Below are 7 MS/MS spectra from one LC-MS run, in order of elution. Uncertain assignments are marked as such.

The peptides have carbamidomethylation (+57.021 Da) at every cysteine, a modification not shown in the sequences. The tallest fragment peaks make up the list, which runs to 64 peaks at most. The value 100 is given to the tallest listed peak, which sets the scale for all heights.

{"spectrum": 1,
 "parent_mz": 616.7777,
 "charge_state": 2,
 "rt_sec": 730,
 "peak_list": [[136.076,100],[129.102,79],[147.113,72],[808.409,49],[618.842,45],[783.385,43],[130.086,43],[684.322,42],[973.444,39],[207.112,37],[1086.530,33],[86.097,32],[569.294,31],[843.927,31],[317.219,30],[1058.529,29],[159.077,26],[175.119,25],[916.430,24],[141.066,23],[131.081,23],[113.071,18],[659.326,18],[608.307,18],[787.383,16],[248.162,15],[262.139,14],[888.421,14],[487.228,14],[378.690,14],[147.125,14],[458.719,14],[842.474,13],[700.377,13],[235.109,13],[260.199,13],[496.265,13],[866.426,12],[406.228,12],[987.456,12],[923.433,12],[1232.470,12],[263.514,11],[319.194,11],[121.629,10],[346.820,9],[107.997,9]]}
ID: GTSGM[+15.9949]VDYSATK
Conf.: secure, 99%
Other candidates: none
Share of listed intensity explained: 45%; Protein: Oxidoreductase (ASPBRDRAFT_176417, A0A1L9UMG6); Organism: Aspergillus brasiliensis; Observed mass: 1231.541 Da
Fragment assignments:
* 147.113 = y1
* 248.162 = y2
* 319.194 = y3
* 406.228 = y4
* 569.294 = y5
* 684.322 = y6
* 783.385 = y7
* 987.456 = y9
* 159.077 = b2
* 129.102 = y1-H2O
* 130.086 = y1-NH3
* 866.426 = y8-CH4SO
* 141.066 = b2-H2O
* 131.081 = a2
* 136.076 = Y immonium
Probable co-eluting peptide: RAGPNYQEGLK (2+, m/z 616.82): y2 260.199, y3 317.219, b5 496.265, b6 659.326, b7 787.383, b8 916.430, b9 973.444, b10 1086.530

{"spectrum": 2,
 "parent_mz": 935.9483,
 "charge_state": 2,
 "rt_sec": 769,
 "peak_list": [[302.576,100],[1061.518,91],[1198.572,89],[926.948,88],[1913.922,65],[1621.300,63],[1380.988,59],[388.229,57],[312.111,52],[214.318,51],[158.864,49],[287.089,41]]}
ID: LADSGTQHTTVEQDNVR
Conf.: uncertain, 60%
Other candidates: none
Observed mass: 1869.882 Da
Fragment assignments:
* 388.229 = y3
* 1061.518 = y9
* 1198.572 = y10
* 926.948 = p-H2O^2

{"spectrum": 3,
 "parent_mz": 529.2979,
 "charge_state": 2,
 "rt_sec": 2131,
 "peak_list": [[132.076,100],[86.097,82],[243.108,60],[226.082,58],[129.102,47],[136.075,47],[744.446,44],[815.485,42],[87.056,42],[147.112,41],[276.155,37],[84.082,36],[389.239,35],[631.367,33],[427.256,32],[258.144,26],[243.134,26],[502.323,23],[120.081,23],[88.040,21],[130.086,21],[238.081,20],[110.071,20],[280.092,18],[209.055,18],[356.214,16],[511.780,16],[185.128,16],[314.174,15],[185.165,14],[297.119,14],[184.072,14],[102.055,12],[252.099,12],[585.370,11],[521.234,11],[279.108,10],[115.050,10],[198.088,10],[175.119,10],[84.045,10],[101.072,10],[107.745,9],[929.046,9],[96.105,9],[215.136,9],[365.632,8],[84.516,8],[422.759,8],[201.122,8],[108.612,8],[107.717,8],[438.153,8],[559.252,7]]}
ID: NQAIEIIEK
Conf.: secure, 99%
Other candidates: none
Share of listed intensity explained: 61%; Protein: Phospho-2-dehydro-3-deoxyheptonate aldolase (ASPBRDRAFT_137439, A0A1L9U532); Organism: Aspergillus brasiliensis; Observed mass: 1056.581 Da
Fragment assignments:
* 147.112 = y1
* 276.155 = y2
* 389.239 = y3
* 502.323 = y4
* 631.367 = y5
* 744.446 = y6
* 815.485 = y7
* 243.108 = b2
* 129.102 = y1-H2O
* 130.086 = y1-NH3
* 258.144 = y2-H2O
* 226.082 = b2-NH3
* 297.119 = b3-NH3
* 87.056 = a1
* 185.128 = internal AI
* 215.136 = internal IE-CO
* 243.134 = internal IE
* 356.214 = internal IEI
* 427.256 = internal AIEI
* 84.045 = E-H2O immonium
* 84.082 = K-NH3 immonium
* 86.097 = L/I immonium
* 101.072 = Q immonium
* 102.055 = E immonium

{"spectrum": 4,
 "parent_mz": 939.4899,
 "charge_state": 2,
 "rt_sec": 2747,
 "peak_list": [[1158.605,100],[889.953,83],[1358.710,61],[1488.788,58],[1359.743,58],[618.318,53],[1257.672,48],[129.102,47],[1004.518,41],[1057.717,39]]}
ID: VPGHETVGDVVAVGEGVTR
Conf.: probable, 90%
Other candidates: none
Share of listed intensity explained: 59%; Protein: Enoyl reductase (ER) domain-containing protein (ASPBRDRAFT_131303, A0A1L9UD52); Organism: Aspergillus brasiliensis; Observed mass: 1876.965 Da
Fragment assignments:
* 618.318 = y6
* 1158.605 = y12
* 1257.672 = y13
* 1358.710 = y14
* 889.953 = y18^2

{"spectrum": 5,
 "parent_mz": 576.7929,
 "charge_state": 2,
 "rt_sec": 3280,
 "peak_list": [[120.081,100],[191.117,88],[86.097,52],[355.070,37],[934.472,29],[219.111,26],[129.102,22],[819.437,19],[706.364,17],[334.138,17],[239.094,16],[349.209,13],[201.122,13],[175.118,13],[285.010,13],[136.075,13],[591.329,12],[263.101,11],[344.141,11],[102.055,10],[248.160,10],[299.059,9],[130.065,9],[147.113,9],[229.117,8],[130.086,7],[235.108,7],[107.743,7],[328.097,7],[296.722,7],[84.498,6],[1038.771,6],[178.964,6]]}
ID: AFDLDLETTK
Conf.: secure, 99%
Other candidates: none
Share of listed intensity explained: 75%; Protein: Glucose-methanol-choline oxidoreductase N-terminal domain-containing protein (ASPBRDRAFT_197368, A0A1L9UG76); Organism: Aspergillus brasiliensis; Observed mass: 1151.571 Da
Fragment assignments:
* 147.113 = y1
* 248.160 = y2
* 349.209 = y3
* 591.329 = y5
* 706.364 = y6
* 819.437 = y7
* 934.472 = y8
* 219.111 = b2
* 334.138 = b3
* 129.102 = y1-H2O
* 130.086 = y1-NH3
* 191.117 = a2
* 201.122 = internal DL-CO
* 229.117 = internal DL
* 235.108 = internal FD-CO
* 263.101 = internal FD
* 86.097 = L/I immonium
* 102.055 = E immonium
* 120.081 = F immonium

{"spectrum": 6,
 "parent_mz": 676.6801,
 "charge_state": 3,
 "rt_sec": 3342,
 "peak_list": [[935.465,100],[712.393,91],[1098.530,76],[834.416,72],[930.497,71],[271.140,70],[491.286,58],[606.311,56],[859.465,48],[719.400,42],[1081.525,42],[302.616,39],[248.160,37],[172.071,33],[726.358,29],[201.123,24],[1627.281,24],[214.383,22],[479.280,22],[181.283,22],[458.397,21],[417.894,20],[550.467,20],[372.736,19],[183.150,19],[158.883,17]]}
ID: KVVDVGNFAYTDLDGSVTK
Conf.: secure, 99%
Other candidates: none
Share of listed intensity explained: 75%; Protein: Phosphoglucomutase (ASPBRDRAFT_26569, A0A1L9UWS2); Organism: Aspergillus brasiliensis; Observed mass: 2027.018 Da
Fragment assignments:
* 248.160 = y2
* 491.286 = y5
* 606.311 = y6
* 719.400 = y7
* 834.416 = y8
* 935.465 = y9
* 1098.530 = y10
* 712.393 = b7
* 859.465 = b8
* 930.497 = b9
* 1081.525 = y10-NH3
* 172.071 = internal GN
* 201.123 = internal VT
* 271.140 = internal VGN

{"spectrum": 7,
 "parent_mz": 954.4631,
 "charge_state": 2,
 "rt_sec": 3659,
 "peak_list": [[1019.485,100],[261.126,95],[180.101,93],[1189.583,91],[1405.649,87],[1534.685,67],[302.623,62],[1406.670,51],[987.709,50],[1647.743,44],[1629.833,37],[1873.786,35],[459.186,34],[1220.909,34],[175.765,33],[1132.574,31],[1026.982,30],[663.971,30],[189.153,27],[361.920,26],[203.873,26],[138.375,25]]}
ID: LM[+15.9949]IESEGITENVQSWR
Conf.: probable, 90%
Other candidates: none
Share of listed intensity explained: 43%; Protein: Zn(2)-C6 fungal-type domain-containing protein (ASPBRDRAFT_54896, A0A1L9UJ56); Organism: Aspergillus brasiliensis; Observed mass: 1906.912 Da
Fragment assignments:
* 1019.485 = y8
* 1132.574 = y9
* 1189.583 = y10
* 1405.649 = y12
* 1534.685 = y13
* 261.126 = b2

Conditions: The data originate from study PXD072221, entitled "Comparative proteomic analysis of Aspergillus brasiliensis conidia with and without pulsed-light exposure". Organism of origin: Aspergillus brasiliensis CBS 101740. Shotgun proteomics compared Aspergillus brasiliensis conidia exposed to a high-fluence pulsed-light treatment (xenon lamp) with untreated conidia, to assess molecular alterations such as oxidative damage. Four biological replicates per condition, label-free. Sample details: strain: CBS 101740; material: conidia; treatment: pulsed light; dose: 1.24 J/cm2. The enzyme used for digestion was trypsin. Acquired on Q Exactive HF.